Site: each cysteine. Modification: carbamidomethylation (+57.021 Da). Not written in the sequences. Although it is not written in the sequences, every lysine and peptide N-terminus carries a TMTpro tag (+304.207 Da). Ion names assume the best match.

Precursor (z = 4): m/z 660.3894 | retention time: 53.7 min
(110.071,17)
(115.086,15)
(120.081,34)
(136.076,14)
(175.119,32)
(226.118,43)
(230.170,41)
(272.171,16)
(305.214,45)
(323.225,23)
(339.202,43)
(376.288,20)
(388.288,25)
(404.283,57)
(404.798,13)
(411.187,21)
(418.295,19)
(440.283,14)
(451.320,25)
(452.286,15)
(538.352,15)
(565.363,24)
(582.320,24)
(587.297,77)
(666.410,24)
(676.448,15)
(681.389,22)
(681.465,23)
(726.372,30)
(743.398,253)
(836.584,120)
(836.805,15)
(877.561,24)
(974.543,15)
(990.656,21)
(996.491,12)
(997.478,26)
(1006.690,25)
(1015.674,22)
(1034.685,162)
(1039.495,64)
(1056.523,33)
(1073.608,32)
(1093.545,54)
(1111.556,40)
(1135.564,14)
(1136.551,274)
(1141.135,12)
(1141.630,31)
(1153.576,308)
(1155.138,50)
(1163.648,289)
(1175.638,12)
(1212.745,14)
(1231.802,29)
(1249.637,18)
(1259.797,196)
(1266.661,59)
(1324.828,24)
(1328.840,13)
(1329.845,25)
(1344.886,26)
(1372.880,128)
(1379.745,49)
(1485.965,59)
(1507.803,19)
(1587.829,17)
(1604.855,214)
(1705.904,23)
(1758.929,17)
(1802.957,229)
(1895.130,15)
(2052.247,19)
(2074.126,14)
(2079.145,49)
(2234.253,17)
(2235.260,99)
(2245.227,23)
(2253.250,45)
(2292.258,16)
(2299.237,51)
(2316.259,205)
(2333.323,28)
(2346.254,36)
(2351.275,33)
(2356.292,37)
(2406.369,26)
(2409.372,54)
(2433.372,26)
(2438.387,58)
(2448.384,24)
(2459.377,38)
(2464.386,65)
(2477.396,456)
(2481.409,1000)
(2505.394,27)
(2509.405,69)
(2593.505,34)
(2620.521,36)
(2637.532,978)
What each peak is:
y(1)	175.119
y(2)	272.171
cleaved tag	305.214
internal-PQL	339.202
a(1)	376.288
b(1)	404.283
internal-PPTD	411.187
internal-PQLL	452.286
y(5)	587.297
y(6)-NH3	726.372
y(6)	743.398
b(2)	836.584
a(4)	1006.690
b(4)	1034.685
y(9)-NH3	1039.495
y(9)	1056.523
y(10)-H2O	1135.564
y(10)-NH3	1136.551
y(10)	1153.576
a(6)	1231.802
y(11)-NH3	1249.637
b(6)	1259.797
y(11)	1266.661
a(7)	1344.886
b(7)	1372.880
y(12)	1379.745
b(8)	1485.965
y(13)	1507.803
y(14)-NH3	1587.829
y(14)	1604.855
y(15)	1705.904
y(16)	1802.957
b(13)	2052.247
y(17)	2235.260
Putative peptide: VKPTPQLLPPTDRPMSPR
Match probability: 99%
Close rivals: none
Monoisotopic mass: 2637.5286 Da
Mass error: -0.0 ppm
Explained intensity: 38%
Backbone bonds with an ion: 13 of 17
Protein match: Caskin-1 (Caskin1, Q8VHK2)
Position in protein: 805-822
Measured neutral mass: 2637.528 Da

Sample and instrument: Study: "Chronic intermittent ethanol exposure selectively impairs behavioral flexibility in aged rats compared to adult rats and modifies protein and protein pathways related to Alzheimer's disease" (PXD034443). organism=Rattus norvegicus. Experimental condition: material: hippocampus; time: young adult (8 weeks old at start); tmt mix: ethanol gavage and water gavage rats; fraction: 19. The digestion used trypsin. Note that the instrument was Q Exactive HF.